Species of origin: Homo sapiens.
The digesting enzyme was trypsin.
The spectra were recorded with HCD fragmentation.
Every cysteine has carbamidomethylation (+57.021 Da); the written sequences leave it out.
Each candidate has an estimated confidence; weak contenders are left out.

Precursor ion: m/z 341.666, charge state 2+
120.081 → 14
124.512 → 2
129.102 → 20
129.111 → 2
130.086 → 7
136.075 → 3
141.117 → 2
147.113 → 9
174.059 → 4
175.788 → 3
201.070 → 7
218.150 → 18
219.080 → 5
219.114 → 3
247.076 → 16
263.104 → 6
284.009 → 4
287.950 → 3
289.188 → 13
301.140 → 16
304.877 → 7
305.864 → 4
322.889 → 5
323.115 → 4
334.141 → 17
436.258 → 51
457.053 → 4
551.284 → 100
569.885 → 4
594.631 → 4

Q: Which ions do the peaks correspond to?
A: 120.081 is imm F, 129.102 is y1-H2O, 130.086 is y1-NH3, 147.113 is y1, 218.150 is y2, 219.080 is a2, 219.114 is int FA, 247.076 is b2, 263.104 is int DF, 289.188 is y3, 334.141 is int DFA, 436.258 is y4, 551.284 is y5

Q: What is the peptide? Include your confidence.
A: MDFAAK, probability 99%

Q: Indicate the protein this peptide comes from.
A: Kelch-like protein 13 (KLHL13, Q9P2N7), residues 272 to 277.